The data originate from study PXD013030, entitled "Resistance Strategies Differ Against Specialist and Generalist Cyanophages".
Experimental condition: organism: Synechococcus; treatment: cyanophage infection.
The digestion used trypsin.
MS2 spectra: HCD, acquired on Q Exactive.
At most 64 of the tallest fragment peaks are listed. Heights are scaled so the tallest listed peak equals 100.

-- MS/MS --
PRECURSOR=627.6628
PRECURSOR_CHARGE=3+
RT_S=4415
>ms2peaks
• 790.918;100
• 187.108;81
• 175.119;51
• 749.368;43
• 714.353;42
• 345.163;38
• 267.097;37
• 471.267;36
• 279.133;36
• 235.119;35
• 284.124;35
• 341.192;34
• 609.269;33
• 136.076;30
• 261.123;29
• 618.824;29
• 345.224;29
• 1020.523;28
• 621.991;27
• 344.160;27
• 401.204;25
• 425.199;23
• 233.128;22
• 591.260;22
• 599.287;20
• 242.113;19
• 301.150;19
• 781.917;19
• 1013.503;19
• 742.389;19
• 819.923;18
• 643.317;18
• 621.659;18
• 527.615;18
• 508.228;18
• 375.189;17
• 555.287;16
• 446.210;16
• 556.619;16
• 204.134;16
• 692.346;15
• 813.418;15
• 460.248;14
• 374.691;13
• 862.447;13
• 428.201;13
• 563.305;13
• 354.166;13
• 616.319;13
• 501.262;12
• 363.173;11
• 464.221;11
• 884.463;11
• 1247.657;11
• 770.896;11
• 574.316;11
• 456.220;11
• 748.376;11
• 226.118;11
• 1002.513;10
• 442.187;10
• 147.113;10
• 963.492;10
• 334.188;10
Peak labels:
147.113 y1
187.108 y2-17
204.134 y2
235.119 int. PH
284.124 b2-17
301.150 b2
334.188 int. PHV
341.192 y3
374.691 b6^2
375.189 y7^2
456.220 y4
501.262 b9-18^2
527.615 y15^3
555.287 y5
616.319 b5-18
621.659 precursor-18^3
621.991 precursor-17^3
692.346 y6
742.389 y14^2
748.376 b6
749.368 y7
770.896 b14^2
781.917 y15-18^2
790.918 y15^2
862.447 y8
963.492 y9
1020.523 y10
1247.657 y12
Peptide matches:
- NK[Carboxymethyl]PHVNIGTIGHVDHGK 75%
- other 25%
Observed mass: 1879.967 Da